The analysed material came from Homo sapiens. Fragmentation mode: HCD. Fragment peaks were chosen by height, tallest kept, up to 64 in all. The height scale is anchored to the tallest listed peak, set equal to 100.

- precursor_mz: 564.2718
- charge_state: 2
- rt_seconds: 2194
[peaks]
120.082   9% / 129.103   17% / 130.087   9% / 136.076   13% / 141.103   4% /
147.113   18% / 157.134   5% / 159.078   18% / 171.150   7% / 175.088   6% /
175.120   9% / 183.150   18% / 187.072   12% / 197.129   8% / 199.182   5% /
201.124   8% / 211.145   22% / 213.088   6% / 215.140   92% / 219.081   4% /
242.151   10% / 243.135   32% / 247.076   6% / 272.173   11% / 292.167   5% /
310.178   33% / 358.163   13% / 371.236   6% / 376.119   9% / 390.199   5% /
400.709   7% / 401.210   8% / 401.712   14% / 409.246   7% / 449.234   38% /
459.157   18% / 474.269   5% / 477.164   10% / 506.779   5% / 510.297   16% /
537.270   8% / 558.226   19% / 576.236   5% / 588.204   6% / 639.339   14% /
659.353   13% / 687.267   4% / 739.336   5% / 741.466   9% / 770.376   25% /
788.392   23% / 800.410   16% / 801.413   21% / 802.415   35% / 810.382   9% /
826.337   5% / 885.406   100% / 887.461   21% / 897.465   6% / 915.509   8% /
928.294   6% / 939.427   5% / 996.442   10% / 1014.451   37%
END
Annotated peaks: {"y1-H2O+": 129.10, "y1-NH3+": 130.09, "imm(Y)": 136.08, "y1+": 147.11, "a2+": 215.14, "b2+": 243.14, "b3+": 358.16, "internal EDM": 376.12, "internal EDMT": 477.16, "y5+": 639.34, "y6+": 770.38, "y7+": 885.41, "y8-H2O+": 996.44, "y8+": 1014.45}
Ranked matches:
  LEDMTIYN[Deamidated]K - high, 90%
  LEDMTIN[Deamidated]YK - very low, 10%
The order of two neighbouring residues is in doubt.
Mods: deamidation on N8
Theoretical neutral mass: 1126.5216 Da
Mass error: +6.6 ppm
Share of listed intensity explained: 42%
Backbone bonds with an ion: 5 of 8
Residues whose order the peaks leave open: T5-N8